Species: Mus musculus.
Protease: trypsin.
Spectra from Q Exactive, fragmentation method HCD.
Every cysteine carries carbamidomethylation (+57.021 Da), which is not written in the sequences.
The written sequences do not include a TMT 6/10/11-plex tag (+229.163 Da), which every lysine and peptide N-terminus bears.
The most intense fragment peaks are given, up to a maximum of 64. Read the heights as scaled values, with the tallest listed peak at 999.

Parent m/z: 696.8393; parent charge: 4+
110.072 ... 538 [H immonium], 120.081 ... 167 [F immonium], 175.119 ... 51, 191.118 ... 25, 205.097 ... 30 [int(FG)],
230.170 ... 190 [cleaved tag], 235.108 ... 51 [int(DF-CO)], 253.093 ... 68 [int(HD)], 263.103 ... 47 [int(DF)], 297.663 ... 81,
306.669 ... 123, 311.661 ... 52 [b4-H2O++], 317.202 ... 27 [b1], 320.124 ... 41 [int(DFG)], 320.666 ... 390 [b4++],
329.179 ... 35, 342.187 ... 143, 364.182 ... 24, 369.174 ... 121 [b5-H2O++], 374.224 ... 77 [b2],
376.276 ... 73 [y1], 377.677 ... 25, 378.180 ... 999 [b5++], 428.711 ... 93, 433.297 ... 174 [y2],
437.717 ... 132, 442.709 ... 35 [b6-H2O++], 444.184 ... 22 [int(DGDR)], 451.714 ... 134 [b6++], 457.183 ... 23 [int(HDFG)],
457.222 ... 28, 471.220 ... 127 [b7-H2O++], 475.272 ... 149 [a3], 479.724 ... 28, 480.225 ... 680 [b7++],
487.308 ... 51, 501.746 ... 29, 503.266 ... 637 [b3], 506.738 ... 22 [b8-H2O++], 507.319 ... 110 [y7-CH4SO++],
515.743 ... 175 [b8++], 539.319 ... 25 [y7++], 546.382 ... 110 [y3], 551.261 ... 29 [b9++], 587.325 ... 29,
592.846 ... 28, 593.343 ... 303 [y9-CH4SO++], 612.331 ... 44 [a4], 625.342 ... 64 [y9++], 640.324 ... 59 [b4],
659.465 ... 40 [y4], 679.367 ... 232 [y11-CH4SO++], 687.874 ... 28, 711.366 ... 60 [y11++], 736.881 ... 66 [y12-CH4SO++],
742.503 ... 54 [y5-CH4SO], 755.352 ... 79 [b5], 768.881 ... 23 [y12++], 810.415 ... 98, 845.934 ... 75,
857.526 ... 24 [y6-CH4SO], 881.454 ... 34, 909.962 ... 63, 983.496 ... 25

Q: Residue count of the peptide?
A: 22 amino acid residues.

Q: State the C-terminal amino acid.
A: K = lysine.

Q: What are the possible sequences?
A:
1. SGEHDFGAAFDGDGDRN[+0.9840]M[+15.9949]ILGK: 98%

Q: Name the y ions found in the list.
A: y1, y2, y3, y4, y7, y9, y11 and y12.